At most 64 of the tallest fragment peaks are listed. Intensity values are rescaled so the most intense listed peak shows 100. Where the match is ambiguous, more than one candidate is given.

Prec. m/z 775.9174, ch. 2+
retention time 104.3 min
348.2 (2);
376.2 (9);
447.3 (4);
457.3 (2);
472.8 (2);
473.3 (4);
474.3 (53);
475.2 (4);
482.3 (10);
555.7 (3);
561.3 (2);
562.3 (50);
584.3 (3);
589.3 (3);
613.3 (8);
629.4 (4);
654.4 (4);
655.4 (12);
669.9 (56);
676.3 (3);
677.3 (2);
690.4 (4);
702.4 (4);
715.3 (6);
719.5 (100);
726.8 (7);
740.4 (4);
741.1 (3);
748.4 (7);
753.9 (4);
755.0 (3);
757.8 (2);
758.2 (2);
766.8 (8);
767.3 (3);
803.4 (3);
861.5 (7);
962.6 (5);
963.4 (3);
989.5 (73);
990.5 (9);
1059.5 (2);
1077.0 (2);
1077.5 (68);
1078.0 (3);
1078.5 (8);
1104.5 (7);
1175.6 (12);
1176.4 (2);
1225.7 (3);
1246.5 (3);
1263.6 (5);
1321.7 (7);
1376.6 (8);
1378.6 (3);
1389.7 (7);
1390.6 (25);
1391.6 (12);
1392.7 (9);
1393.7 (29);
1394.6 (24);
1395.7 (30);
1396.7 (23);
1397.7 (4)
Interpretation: (tmtpro)-AADWLTDWLR, probability 0.99
Mods: a TMTpro tag on the N-terminus
Calculated mass: 1549.8214 Da
Precursor mass error: -0.7 ppm
Order taken from the database: none
Fragment matches:
348.2 (2) <a1>;
376.2 (9) <b1>;
447.3 (4) <b2>;
457.3 (2) <y3-NH3>;
472.8 (2) <none>;
473.3 (4) <none>;
474.3 (53) <y3>;
475.2 (4) <y3 13C>;
482.3 (10) <none>;
555.7 (3) <none>;
561.3 (2) <none>;
562.3 (50) <b3>;
584.3 (3) <none>;
589.3 (3) <y4>;
613.3 (8) <none>;
629.4 (4) <none>;
654.4 (4) <none>;
655.4 (12) <none>;
669.9 (56) <none>;
676.3 (3) <none>;
677.3 (2) <none>;
690.4 (4) <y5>;
702.4 (4) <none>;
715.3 (6) <none>;
719.5 (100) <none>;
726.8 (7) <none>;
740.4 (4) <none>;
741.1 (3) <none>;
748.4 (7) <b4>;
753.9 (4) <none>;
755.0 (3) <none>;
757.8 (2) <none>;
758.2 (2) <none>;
766.8 (8) <none>;
767.3 (3) <none>;
803.4 (3) <y6>;
861.5 (7) <b5>;
962.6 (5) <b6>;
963.4 (3) <b6 13C>;
989.5 (73) <y7>;
990.5 (9) <y7 13C>;
1059.5 (2) <b7-H2O>;
1077.0 (2) <none>;
1077.5 (68) <b7>;
1078.0 (3) <none>;
1078.5 (8) <none>;
1104.5 (7) <y8>;
1175.6 (12) <y9>;
1176.4 (2) <y9 13C>;
1225.7 (3) <none>;
1246.5 (3) <none>;
1263.6 (5) <b8>;
1321.7 (7) <none>;
1376.6 (8) <b9>;
1378.6 (3) <none>;
1389.7 (7) <none>;
1390.6 (25) <none>;
1391.6 (12) <none>;
1392.7 (9) <none>;
1393.7 (29) <none>;
1394.6 (24) <none>;
1395.7 (30) <none>;
1396.7 (23) <none>;
1397.7 (4) <none>

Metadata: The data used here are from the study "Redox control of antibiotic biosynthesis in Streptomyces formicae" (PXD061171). Biological source: Streptomyces formicae. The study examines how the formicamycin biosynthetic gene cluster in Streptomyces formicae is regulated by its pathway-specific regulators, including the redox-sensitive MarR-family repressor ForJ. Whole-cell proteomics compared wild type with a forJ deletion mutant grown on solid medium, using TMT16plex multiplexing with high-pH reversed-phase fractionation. Sample conditions: material: whole-cell biomass; medium: SFM agar; time: 5 days growth. Digestion enzyme: trypsin. Instrument and fragmentation method: Orbitrap Eclipse, CID. MS2 resolution: low (0.5 m/z tolerance).